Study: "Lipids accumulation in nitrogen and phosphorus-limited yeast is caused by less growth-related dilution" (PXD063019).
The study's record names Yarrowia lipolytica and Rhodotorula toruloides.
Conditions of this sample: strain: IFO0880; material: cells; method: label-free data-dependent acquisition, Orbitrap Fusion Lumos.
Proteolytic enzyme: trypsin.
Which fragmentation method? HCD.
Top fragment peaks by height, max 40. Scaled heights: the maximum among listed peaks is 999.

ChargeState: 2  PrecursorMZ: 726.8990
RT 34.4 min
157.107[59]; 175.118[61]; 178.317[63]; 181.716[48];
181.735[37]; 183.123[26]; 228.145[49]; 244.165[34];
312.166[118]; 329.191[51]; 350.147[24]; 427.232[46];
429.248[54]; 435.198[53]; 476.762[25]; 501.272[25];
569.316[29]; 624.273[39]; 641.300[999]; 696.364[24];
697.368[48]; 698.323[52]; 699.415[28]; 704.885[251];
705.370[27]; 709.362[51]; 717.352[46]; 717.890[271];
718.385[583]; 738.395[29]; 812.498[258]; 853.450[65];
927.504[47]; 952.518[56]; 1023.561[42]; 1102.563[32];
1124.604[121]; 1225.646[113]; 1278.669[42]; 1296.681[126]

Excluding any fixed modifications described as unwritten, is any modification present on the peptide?
No reportable modification.

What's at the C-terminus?
Arginine (R).

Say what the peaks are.
- b6+, 641.300
- precursor-NH3++, 718.385
- precursor-H2O++, 717.890
- y8+, 812.498
- y13+, 1296.681
- b11+, 1124.604
- y3-NH3+, 312.166
- y12+, 1225.646
- b8+, 853.450
- y1+, 175.118
- y1-H2O+, 157.107
- b9+, 952.518
- y3+, 329.191
- b2+, 228.145
- b8++, 427.232
- b10+, 1023.561
- b13+, 1278.669
- b6-NH3+, 624.273
- y7+, 699.415
- b9++, 476.762
- y5+, 501.272

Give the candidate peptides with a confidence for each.
  RAPSNDIVVATPGR | 0.99

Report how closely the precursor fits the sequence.
Calculated m/z: 726.8995; error: -0.7 ppm.

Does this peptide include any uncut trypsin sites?
The chain stayed uncut after R1, which makes 1.

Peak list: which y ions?
y1, y3, y5, y7, y8, y12 and y13.

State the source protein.
ATP-dependent RNA helicase (FGENESH: predicted gene_10.327, A0A0K3CIY5, Rhodotorula toruloides), residues 249 to 262; number of other genes with the same peptide: 2.